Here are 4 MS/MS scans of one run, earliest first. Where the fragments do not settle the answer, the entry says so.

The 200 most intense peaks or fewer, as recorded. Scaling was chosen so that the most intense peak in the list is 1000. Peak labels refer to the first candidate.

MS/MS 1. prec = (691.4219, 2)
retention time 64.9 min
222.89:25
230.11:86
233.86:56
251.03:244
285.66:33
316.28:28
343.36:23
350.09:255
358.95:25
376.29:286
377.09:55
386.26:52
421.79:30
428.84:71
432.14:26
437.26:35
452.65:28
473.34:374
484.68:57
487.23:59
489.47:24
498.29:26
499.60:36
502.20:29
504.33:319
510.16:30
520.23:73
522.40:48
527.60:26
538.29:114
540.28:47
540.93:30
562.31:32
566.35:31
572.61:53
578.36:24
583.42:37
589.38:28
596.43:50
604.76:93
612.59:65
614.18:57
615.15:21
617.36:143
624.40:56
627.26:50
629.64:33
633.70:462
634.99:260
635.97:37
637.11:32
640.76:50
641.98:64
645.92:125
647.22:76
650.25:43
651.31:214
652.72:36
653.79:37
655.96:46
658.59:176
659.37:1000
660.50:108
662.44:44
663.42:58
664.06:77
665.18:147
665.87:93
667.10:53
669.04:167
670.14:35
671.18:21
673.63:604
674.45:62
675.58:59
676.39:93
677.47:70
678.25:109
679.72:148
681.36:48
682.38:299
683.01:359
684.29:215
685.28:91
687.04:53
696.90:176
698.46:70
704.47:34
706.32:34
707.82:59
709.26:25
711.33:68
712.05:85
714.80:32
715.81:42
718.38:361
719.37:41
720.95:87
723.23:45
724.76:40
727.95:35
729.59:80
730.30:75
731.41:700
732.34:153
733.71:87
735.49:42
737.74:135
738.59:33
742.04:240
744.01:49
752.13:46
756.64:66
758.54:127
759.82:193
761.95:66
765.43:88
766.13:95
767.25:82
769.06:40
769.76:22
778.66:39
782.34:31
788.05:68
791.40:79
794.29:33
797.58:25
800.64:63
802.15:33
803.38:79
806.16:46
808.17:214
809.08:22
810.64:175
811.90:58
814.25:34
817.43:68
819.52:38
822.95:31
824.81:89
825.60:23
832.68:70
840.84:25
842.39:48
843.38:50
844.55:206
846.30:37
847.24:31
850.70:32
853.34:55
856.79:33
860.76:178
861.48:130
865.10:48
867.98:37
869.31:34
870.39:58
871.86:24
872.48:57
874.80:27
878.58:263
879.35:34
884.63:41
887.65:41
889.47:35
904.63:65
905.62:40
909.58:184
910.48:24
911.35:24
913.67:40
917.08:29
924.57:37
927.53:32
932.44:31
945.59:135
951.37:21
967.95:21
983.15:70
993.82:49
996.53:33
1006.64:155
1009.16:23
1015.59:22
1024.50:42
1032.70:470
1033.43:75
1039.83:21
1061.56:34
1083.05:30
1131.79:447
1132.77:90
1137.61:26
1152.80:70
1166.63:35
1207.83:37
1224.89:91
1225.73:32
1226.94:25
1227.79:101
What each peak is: 376.29 y1 +K(+229.16); 504.33 y2 +Q; 617.36 y3 +L; 731.41 y4 +N; 844.55 y5 +I; 945.59 y6 +T; 473.34 y6^2; 1032.70 y7 +S; 1131.79 y8 +V; 634.99 y9^2 +H; 251.03 b2 +LH; 350.09 b3 +V; 437.26 b4 +S; 538.29 b5 +T; 651.31 b6 +I; 765.43 b7 +N; 878.58 b8 +L; 1006.64 b9 +Q; 861.48 b8-17; 682.38 precursor-18^2; 377.09 y1 isotope; 732.34 y4 isotope; 1132.77 y8 isotope
Best hit: LHVSTINLQK(+229.16) (0.99)
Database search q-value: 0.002; Species: Homo sapiens; Measured neutral mass: 1380.829 Da

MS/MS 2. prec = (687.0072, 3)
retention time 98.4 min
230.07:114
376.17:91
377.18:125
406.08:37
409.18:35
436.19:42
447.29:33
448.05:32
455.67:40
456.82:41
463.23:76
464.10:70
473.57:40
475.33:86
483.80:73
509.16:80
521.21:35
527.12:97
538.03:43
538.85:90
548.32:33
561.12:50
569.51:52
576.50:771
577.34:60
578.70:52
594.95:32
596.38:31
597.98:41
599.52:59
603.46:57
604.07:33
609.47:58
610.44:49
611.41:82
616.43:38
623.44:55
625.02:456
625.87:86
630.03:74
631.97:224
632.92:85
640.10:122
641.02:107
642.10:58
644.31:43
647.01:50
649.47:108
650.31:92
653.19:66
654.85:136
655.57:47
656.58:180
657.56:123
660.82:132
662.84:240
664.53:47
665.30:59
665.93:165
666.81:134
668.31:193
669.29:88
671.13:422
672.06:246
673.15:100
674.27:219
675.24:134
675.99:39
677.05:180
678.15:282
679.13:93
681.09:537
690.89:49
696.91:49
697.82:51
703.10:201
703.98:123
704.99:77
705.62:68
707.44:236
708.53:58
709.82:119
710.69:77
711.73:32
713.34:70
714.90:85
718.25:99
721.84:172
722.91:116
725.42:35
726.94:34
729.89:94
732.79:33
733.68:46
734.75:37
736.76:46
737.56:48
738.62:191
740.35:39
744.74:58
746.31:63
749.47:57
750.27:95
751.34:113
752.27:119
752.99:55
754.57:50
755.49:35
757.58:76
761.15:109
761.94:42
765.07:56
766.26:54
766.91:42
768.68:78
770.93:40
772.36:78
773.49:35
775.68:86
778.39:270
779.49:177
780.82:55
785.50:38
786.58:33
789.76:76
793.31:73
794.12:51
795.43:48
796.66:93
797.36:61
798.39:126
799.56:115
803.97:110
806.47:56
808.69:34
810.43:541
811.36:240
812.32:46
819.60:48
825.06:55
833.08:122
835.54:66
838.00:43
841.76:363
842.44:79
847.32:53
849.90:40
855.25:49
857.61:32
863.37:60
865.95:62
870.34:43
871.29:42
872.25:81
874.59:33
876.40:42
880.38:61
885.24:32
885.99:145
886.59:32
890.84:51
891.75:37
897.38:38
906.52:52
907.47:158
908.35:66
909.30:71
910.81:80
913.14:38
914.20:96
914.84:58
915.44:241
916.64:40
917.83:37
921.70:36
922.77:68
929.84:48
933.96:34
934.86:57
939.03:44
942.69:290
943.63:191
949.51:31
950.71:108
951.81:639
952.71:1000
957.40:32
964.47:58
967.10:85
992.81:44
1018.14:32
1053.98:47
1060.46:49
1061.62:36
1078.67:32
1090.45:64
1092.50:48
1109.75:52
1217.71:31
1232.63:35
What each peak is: 509.16 y5; 713.34 y7 +GF; 810.43 y8 +P; 576.50 y11^2 +GQ(+0.98)R; 677.05 y13^2 +AE; 798.39 y15^2 +WG; 841.76 y16^2 +S; 377.18 b1 +(+229.16)-F; 707.44 b4 +SWG; 778.39 b5 +A; 907.47 b6 +E; 964.47 b7 +G; 625.02 b9^2 +Q(+0.98)R; 674.27 b10^2 +P; 885.99 b14^2; 681.09 precursor-18^3; 708.53 b4 isotope; 779.49 b5 isotope; 811.36 y8 isotope; 908.35 b6 isotope
Best hit: (+229.16)-FSWGAEGQ(+0.98)RPGFGYGGR (0.80) or (+229.16)-FSWGAEGQRPGFGYGGR via the M+1 peak (0.10)
Species: Homo sapiens; Measured neutral mass: 2058.000 Da

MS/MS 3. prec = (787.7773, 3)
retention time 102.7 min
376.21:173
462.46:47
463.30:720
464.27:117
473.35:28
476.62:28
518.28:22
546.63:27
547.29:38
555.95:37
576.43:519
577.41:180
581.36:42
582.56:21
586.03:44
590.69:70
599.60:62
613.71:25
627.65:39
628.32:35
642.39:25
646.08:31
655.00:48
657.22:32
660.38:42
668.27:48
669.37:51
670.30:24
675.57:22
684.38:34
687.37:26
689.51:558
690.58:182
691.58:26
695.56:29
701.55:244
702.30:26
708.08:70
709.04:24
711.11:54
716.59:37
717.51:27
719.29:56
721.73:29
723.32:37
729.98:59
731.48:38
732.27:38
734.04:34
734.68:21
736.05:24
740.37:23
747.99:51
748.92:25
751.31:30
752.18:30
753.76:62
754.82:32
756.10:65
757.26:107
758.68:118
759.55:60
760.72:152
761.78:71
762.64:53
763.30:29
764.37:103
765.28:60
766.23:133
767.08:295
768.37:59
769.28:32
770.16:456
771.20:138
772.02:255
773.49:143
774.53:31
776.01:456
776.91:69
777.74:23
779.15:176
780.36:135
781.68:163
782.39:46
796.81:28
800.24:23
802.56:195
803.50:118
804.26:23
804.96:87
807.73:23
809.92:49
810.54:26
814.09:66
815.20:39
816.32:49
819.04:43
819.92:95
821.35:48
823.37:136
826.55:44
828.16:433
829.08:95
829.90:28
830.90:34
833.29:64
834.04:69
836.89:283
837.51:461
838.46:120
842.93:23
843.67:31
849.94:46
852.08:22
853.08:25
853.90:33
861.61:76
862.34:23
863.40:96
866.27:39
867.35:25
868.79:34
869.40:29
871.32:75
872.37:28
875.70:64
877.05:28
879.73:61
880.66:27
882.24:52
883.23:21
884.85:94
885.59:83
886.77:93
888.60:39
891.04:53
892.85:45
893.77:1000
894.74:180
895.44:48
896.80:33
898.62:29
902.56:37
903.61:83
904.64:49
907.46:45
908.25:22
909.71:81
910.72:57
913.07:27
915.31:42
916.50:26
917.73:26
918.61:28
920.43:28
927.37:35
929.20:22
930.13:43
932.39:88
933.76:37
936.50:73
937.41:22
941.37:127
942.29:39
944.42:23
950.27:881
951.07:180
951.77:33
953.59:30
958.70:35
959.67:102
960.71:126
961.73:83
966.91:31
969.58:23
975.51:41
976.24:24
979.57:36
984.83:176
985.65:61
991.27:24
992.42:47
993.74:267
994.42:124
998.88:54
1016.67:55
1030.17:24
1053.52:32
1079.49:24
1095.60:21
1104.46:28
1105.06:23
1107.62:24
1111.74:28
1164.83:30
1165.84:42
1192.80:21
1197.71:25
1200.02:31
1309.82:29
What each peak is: 376.21 y1 +K(+229.16); 463.30 y2 +S; 576.43 y3 +I; 689.51 y4 +L; 802.56 y5 +L; 903.61 y6 +T; 960.71 y7 +G; 959.67 y18^2; 581.36 b3 +(+229.16)-LTH; 1197.71 b11; 701.55 b13^2 +GM(+15.99); 836.89 b16^2 +GTL; 893.77 b17^2 +L; 950.27 b18^2 +I; 993.74 b19^2 +S; 885.59 y6-18; 828.16 b16-18^2; 464.27 y2 isotope; 577.41 y3 isotope; 582.56 b3 isotope; 690.58 y4 isotope; 803.50 y5 isotope; 904.64 y6 isotope; 961.73 y7 isotope
Best hit: (+229.16)-LTHSLGGGTGSGM(+15.99)GTLLISK(+229.16) (0.50) or (+229.16)-LTHSLGGGTGSGM(+15.99)GTLLLSK(+229.16) (0.50)
These differ only by I and L, which have the same mass.
Measured neutral mass: 2360.310 Da

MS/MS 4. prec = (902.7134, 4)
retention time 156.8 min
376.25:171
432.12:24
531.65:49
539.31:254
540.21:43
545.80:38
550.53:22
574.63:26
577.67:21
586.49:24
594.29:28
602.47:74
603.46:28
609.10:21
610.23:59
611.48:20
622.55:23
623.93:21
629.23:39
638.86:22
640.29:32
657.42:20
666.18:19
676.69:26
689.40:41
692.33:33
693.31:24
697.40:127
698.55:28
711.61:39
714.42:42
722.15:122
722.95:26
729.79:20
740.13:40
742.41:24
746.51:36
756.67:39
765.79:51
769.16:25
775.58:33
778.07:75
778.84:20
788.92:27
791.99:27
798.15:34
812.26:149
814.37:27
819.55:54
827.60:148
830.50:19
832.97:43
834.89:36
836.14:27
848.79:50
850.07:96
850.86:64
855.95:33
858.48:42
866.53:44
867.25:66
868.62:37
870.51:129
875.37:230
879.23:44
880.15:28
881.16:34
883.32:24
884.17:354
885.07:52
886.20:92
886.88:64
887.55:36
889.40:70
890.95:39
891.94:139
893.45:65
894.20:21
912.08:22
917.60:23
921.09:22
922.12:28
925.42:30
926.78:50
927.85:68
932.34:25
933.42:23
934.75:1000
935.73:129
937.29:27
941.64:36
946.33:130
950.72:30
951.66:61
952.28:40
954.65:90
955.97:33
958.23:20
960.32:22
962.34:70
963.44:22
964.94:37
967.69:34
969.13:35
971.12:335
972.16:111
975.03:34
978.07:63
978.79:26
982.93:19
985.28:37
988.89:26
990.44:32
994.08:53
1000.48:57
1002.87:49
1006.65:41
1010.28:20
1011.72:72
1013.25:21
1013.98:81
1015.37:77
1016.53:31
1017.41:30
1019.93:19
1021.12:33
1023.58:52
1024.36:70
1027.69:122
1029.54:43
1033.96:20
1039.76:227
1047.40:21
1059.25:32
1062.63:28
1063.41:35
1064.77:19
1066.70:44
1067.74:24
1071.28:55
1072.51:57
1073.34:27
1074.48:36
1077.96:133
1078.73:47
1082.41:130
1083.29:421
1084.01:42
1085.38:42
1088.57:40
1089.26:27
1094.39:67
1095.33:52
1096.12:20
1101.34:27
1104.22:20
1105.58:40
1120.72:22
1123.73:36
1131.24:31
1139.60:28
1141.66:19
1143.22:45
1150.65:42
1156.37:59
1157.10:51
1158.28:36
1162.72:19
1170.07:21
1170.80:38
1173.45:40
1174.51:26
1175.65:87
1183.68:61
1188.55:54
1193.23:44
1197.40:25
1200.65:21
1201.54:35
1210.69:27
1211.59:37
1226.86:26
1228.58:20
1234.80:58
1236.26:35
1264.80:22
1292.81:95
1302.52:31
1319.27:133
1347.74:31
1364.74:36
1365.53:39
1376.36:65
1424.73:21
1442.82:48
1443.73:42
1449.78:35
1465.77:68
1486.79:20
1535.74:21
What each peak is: 376.25 y1 +K(+229.16); 539.31 y2 +Y; 697.40 y4 +SA; 971.12 y6 +NC(+57.02); 722.15 y11^2; 870.51 y14^2 +PLS; 1211.59 b8; 827.60 b13^2; 884.17 b14^2 +L; 934.75 b15^2 +T; 1039.76 b17^2 +PL; 1083.29 b18^2 +S; 1082.41 y7-18; 875.37 b14-18^2 or b14-17^2; 540.21 y2 isotope; 698.55 y4 isotope; 972.16 y6 isotope
Best hit: (+229.16)-RPEFFTFGGNTAVLTPLSPSASENC(+57.02)SAYK(+229.16) via the M+1 peak (0.50) or (+229.16)-RPEFFTFGGNTAVLTPLSPSASEN(+0.98)C(+57.02)SAYK(+229.16) (0.10)
A deamidated peptide is hard to tell from a heavier isotope of the unmodified one.
Measured neutral mass: 3606.824 Da (M+1 peak)

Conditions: Taxonomy: Homo sapiens. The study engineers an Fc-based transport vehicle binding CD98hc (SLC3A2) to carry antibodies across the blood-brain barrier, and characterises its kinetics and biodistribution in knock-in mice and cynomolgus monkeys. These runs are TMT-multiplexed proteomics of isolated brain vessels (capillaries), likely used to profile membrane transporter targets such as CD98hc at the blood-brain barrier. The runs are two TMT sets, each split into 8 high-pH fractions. The enzyme used for digestion was trypsin. Precursors were fragmented using CID; instrument: Orbitrap Fusion. Fragment tolerance: 0.5 m/z.